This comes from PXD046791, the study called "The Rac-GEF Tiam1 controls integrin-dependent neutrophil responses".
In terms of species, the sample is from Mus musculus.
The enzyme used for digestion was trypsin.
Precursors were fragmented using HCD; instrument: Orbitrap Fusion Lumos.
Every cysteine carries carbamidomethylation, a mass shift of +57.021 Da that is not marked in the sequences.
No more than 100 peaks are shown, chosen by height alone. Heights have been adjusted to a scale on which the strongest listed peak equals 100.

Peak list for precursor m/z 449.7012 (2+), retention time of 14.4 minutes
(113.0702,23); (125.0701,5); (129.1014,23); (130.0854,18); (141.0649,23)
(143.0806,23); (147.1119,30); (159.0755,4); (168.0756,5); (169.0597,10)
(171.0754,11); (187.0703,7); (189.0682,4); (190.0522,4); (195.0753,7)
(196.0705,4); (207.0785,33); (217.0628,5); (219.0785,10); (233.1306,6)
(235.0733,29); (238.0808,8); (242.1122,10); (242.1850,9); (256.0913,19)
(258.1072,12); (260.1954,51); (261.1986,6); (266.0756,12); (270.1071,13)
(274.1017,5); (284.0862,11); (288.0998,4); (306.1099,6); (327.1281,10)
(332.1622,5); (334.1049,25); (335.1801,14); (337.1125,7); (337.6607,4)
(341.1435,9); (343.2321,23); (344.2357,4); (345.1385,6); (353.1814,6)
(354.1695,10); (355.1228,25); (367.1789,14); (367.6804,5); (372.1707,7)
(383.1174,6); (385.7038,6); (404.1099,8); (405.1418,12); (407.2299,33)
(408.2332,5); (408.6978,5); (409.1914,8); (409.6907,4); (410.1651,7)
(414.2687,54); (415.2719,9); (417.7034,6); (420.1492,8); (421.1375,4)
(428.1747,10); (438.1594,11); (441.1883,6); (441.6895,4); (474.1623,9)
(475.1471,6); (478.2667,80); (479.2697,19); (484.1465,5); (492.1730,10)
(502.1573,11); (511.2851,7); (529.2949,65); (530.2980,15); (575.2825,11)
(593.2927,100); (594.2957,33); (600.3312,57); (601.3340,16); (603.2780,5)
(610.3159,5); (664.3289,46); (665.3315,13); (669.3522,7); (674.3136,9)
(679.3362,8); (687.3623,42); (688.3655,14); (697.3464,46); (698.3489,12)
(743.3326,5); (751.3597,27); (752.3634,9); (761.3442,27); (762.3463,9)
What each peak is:
129.1014	y1-H2O
130.0854	y1-NH3
147.1119	y1
171.0754	b2-CH4SO
207.0785	a2
217.0628	b2-H2O
235.0733	b2
242.1122	b3-CH4SO
242.1850	y2-H2O
256.0913	int SAD-H2O
258.1072	int ADA
260.1954	y2
261.1986	y2 iso1
274.1017	int SAD
288.0998	b3-H2O
306.1099	b3
332.1622	int AM[+15.9949]L
334.1049	int DAM[+15.9949]
343.2321	y3-CH4SO
344.2357	y3-CH4SO iso1
345.1385	int SADA
367.1789	y7-H2O^2
367.6804	y7-H2O^2 iso1
405.1418	int ADAM[+15.9949]
407.2299	y3
408.2332	y3 iso1
414.2687	y4-CH4SO
415.2719	y4-CH4SO iso1
417.7034	p-CH4SO^2
421.1375	b4
428.1747	b5-CH4SO
441.1883	p-NH3^2
441.6895	p-NH3^2 iso1
474.1623	b5-H2O
478.2667	y4
479.2697	y4 iso1
492.1730	b5
529.2949	y5-CH4SO
530.2980	y5-CH4SO iso1
575.2825	y5-H2O
593.2927	y5
594.2957	y5 iso1
600.3312	y6-CH4SO
601.3340	y6-CH4SO iso1
664.3289	y6
665.3315	y6 iso1
687.3623	y7-CH4SO
688.3655	y7-CH4SO iso1
751.3597	y7
752.3634	y7 iso1
Best candidate: M[+15.9949]SADAM[+15.9949]LK
Estimated confidence: confident, 99%
Modifications: oxidation on M1 and oxidation on M6 | Molecular formula: C35H63N9O14S2 | Theoretical neutral mass: 897.3936 Da | Error: -6.4 ppm | Cleavages seen: 7 of 7 | Protein match: Troponin I, fast skeletal muscle (Tnni2, P13412) | Residues: 117-124 | Species: Mus musculus | Residues whose order the peaks leave open: none